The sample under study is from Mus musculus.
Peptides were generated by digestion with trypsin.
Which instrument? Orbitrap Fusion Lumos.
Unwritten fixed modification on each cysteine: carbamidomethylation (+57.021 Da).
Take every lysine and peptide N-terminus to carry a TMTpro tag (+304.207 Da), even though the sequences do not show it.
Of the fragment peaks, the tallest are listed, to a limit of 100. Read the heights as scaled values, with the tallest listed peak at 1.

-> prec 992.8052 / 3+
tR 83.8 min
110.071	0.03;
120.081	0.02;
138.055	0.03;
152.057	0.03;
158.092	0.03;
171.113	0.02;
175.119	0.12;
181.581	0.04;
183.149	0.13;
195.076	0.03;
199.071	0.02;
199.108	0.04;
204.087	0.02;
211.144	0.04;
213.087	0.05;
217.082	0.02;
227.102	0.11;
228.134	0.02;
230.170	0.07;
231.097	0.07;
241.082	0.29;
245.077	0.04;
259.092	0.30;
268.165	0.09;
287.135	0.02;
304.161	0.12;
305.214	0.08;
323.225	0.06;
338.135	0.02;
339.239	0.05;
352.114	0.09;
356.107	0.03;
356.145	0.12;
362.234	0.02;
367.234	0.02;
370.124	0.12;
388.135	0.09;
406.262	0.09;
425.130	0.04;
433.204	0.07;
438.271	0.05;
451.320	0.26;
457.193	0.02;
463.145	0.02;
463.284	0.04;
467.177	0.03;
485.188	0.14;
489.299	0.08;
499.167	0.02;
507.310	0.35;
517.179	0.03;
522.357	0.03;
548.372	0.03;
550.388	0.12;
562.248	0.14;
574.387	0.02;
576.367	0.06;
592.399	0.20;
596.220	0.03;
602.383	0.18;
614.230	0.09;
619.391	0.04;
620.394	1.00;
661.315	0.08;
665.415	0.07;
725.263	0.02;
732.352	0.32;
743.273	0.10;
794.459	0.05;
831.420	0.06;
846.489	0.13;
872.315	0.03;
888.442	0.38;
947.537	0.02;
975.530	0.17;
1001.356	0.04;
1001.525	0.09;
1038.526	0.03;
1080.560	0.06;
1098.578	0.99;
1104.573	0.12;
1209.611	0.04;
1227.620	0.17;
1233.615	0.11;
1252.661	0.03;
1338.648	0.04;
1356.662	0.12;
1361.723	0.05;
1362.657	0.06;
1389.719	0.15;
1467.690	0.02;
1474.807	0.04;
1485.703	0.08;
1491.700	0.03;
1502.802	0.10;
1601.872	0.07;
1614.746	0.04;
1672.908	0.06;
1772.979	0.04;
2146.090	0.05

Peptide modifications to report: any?
No, there is none to report.

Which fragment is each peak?
175.119 (y1), 304.161 (y2), 433.204 (y3), 562.248 (y4), 661.315 (y5), 732.352 (y6), 831.420 (y7), 888.442 (y8), 1001.525 (y9), 1098.578 (y10), 1227.620 (y11), 1356.662 (y12), 1485.703 (y13), 1614.746 (y14), 406.262 (b1), 507.310 (b2), 620.394 (b3), 846.489 (b5), 975.530 (b6), 1104.573 (b7), 1233.615 (b8), 1362.657 (b9), 1491.700 (b10), 158.092 (y1-NH3), 287.135 (y2-NH3), 1080.560 (y10-H2O), 1209.611 (y11-H2O), 1338.648 (y12-H2O), 1467.690 (y13-H2O), 489.299 (b2-H2O), 602.383 (b3-H2O), 592.399 (a3), 947.537 (a6), 171.113 (internal-IG), 183.149 (internal-IP-CO), 199.108 (internal-PE-CO), 211.144 (internal-IP), 227.102 (internal-PE), 228.134 (internal-GVA), 231.097 (internal-EE-CO), 241.082 (internal-EE-H2O), 259.092 (internal-EE), 268.165 (internal-PIG), 338.135 (internal-PEE-H2O), 356.145 (internal-PEE), 367.234 (internal-PIGV), 370.124 (internal-EEE-H2O), 388.135 (internal-EEE), 438.271 (internal-PIGVA), 485.188 (internal-PEEE), 517.179 (internal-EEEE), 614.230 (internal-PEEEE), 743.273 (internal-PEEEEE), 305.214 (intact tag)

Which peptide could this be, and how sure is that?
TTIPEEEEEEEEEPIGVAVEEER
Reliability: 99%

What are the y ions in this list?
y1, y2, y3, y4, y5, y6, y7, y8, y9, y10, y11, y12, y13 and y14.

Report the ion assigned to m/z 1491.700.
Ion b10 is the peak at m/z 1491.700: the first 10 residues (TTIPEEEEEE), charge 1+.

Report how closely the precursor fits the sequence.
We calculate m/z 992.8054, so the error is -0.2 ppm.

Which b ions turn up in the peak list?
b1, b2, b3, b5, b6, b7, b8, b9 and b10.